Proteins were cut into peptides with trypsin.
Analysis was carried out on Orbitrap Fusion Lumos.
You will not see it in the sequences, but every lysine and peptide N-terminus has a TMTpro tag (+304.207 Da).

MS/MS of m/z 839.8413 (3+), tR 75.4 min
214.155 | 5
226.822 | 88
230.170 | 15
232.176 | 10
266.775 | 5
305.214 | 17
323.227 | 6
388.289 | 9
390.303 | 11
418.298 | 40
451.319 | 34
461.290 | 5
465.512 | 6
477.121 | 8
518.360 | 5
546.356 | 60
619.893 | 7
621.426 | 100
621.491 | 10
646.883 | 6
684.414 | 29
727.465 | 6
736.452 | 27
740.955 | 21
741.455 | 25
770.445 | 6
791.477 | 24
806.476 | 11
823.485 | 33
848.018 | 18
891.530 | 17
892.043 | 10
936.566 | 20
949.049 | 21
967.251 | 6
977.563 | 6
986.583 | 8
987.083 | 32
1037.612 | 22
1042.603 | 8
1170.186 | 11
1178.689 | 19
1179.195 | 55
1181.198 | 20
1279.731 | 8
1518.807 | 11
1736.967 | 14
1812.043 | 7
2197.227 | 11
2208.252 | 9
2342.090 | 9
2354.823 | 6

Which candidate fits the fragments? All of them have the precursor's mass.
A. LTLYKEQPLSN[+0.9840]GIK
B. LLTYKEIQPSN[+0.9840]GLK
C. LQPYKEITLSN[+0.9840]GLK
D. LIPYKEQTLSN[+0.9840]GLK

Candidate C: LQPYKEITLSN[+0.9840]GLK. Matched b and y ions per candidate: 11 for A, 9 for B, 19 for C and 13 for D.

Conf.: very high, 99%
Peaks accounted for:
y1 +K	451.319
y3 +GL	621.426
y4 +N[+0.9840]	736.452
y5 +S	823.485
y6 +L	936.566
y7 +T	1037.612
y9 +EI	1279.731
y12 2+ +PYK	986.583
b1 +L	418.298
b2 +Q	546.356
b4 +PY	806.476
b5 2+ +K	619.893
b6 2+ +E	684.414
b7 2+ +I	740.955
b8 2+ +T	791.477
b9 2+ +L	848.018
b10 2+ +S	891.530
b11 2+ +N[+0.9840]	949.049
b12 2+ +G	977.563
a1	390.303
a2	518.360
whole tag	305.214
b7 2+ M+1	741.455